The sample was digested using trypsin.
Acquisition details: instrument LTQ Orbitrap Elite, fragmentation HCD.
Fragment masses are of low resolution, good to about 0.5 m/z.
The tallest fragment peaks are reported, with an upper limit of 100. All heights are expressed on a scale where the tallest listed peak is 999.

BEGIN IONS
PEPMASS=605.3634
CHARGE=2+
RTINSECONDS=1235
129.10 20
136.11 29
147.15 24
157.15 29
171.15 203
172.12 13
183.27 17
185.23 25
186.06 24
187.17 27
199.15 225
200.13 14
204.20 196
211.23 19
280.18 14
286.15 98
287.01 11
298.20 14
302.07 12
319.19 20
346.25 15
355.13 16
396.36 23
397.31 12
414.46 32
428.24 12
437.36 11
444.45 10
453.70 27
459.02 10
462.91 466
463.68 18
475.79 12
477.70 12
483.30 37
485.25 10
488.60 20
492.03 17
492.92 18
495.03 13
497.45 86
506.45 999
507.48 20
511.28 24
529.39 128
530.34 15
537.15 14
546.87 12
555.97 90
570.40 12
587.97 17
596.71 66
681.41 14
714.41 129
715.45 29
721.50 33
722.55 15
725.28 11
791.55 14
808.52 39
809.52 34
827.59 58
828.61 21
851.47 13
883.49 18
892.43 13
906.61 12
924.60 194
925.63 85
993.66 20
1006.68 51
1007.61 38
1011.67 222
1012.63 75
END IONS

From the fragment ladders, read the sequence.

Precursor m/z 605.3634 at 2+ works out to 1208.712 Da neutral mass.

y series from the C-terminal end, starting value H2O + H+ (19.018):
y1 147.15: +128.13 = K/Q
y2 204.20: +57.05 = G
y3 319.19: +114.99 = D
y5 529.39: +210.20 = a mass that would fit L/I + P
y7 714.41: +185.02 = a mass that would fit A + N, or G + K/Q
y8 827.59: +113.18 = L/I
y9 924.60: +97.01 = P
y10 1011.67: +87.07 = S
The last y ion falls 198.05 short of MH+, which corresponds to a mass that would fit P + T, or V + V

b series, N-terminal residue first, counted from a proton (1.007):
b2 199.15: +198.14 = a mass that would fit P + T, or V + V
b3 286.15: +87.00 = S
b ion 1006.68: +720.53 = a stretch of undetermined residues
From the last b ion up to MH+ less water: 185.03 = a mass that would fit A + N, or G + K/Q

The steps fix {198.14}SPL{185.02}{210.20}DG(K/Q), where a mass stands for residues that they leave open. Read L as L or I.

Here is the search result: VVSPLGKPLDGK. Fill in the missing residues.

198.14 Da is VV, whose residues add up to 198.137.
185.02 Da is GK, whose residues add up to 185.116.
210.20 Da is PL, whose residues add up to 210.137.
Its calculated mass is 1208.713 Da, and the precursor gives 1208.712.

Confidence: secure, 99%
Peak assignments: y1+ (147.15), a2+ (171.15), y2-NH3+ (187.17), b2+ (199.15), y2+ (204.20), b3+ (286.15), y3+ (319.19), y9++ (462.91), y10-H2O++ (497.45), y10++ (506.45), y5-H2O+ (511.28), y5+ (529.39), y5+ M+1 (530.34), y11++ (555.97), y7+ (714.41), y7+ M+1 (715.45), y8+ (827.59), y8+ M+1 (828.61), y9+ (924.60), y9+ M+1 (925.63), y10-H2O+ (993.66), b10+ (1006.68), b10+ M+1 (1007.61), y10+ (1011.67), y10+ M+1 (1012.63)